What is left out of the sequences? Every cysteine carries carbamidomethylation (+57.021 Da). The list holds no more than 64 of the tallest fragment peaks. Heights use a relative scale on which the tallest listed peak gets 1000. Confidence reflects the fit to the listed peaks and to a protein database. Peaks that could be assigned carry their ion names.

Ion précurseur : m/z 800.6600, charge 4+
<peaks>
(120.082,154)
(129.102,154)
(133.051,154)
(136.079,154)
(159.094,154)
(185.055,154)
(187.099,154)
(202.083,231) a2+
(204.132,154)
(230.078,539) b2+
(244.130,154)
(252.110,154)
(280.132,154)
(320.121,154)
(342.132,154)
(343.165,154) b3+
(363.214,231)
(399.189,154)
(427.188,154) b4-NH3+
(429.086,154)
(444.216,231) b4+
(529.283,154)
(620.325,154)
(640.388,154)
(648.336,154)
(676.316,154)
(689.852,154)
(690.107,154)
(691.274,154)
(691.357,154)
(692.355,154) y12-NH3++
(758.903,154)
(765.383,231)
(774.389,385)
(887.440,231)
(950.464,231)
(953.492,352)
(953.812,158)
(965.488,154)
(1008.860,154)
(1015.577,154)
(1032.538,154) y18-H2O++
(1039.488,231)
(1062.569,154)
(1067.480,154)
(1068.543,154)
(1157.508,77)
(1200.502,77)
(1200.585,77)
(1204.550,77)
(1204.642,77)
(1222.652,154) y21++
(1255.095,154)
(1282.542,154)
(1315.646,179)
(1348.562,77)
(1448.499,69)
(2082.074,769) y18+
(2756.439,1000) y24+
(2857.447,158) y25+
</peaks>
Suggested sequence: DNLTPNTPHKPMPQDLGVESIENLDRLR
P(correct): 60%
Close rivals: none found

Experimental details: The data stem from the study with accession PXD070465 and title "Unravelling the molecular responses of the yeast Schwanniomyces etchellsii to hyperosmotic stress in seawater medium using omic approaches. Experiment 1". The sample: organism: Schwanniomyces etchellsii; strain: CECT 11406; material: yeast cells. The sample was digested using trypsin. Instrument = TripleTOF 6600+.